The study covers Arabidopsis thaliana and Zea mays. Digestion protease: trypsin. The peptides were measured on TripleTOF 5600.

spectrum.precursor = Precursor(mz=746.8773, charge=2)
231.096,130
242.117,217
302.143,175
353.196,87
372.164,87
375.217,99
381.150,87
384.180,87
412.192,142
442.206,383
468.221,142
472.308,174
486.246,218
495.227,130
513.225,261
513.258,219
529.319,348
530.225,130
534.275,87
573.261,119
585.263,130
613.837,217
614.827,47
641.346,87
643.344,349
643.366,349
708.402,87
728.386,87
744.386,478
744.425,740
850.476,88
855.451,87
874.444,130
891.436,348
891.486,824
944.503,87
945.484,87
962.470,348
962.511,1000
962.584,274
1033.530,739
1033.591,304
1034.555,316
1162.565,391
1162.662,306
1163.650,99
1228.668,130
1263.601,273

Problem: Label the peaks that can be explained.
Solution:
231.10: internal-TE
375.22: y3
442.21: b5-H2O
513.23: b6-H2O
529.32: y5
573.26: y11-NH3++
643.34: y6
744.39: y7
874.44: y8-NH3
891.49: y8
944.50: y9-H2O
945.48: y9-NH3
962.51: y9
1033.53: y10
1162.57: y11
1263.60: y12

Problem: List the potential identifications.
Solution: ASATEAAFTNGPSLR
P(correct): 99%
Next best: -

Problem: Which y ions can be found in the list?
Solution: y3, y5, y6, y7, y8, y9, y10, y11 and y12.

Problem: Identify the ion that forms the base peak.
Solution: The m/z 962.511 peak is y9, meaning the last 9 residues (AFTNGPSLR), charge 1+.